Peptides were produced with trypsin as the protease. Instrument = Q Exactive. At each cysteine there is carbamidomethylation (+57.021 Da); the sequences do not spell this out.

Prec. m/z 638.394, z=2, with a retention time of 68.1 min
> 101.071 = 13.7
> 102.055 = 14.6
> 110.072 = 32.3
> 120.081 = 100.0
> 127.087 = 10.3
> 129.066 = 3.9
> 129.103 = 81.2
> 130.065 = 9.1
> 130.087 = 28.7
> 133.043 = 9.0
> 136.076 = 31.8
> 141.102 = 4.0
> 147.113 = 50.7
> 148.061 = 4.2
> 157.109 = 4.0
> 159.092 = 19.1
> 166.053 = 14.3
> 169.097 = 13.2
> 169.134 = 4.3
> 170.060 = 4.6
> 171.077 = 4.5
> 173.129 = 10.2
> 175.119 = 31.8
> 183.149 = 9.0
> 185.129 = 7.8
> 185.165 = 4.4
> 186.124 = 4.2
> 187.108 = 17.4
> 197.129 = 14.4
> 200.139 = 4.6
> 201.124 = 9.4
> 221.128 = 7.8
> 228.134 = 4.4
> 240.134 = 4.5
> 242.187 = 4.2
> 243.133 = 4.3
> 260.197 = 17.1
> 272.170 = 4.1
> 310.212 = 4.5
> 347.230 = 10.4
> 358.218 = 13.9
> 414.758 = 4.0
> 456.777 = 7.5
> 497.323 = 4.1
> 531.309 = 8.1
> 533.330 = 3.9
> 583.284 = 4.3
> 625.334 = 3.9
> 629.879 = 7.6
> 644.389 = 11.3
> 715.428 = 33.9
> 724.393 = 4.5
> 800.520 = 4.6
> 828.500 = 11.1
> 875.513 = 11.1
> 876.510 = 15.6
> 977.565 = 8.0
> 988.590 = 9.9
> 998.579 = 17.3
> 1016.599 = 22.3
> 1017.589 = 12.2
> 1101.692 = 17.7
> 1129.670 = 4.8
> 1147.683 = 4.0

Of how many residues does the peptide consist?
Length: 11 residues.

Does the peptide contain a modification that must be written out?
None.

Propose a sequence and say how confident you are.
RNILFALTSIK
Estimated probability: 0.99

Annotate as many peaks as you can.
y1: 147.113
y2: 260.197
y3: 347.230
b4: 497.323
b5: 644.389
b6: 715.428
b6^2+: 358.218
b7: 828.500
b7^2+: 414.758
b9: 1016.599
b10: 1129.670
y1-H2O: 129.103
y1-NH3: 130.087
y2-H2O: 242.187
y8-NH3: 875.513
y9-NH3: 988.590
b8-NH3^2+: 456.777
b9-H2O: 998.579
a7: 800.520
precursor-NH3^2+: 629.879
internal-SI-CO: 173.129
internal-AL: 185.129
internal-NI-CO: 200.139
internal-SI: 201.124
internal-NI: 228.134
imm. F: 120.081

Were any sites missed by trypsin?
The number of missed sites is 1: after R1.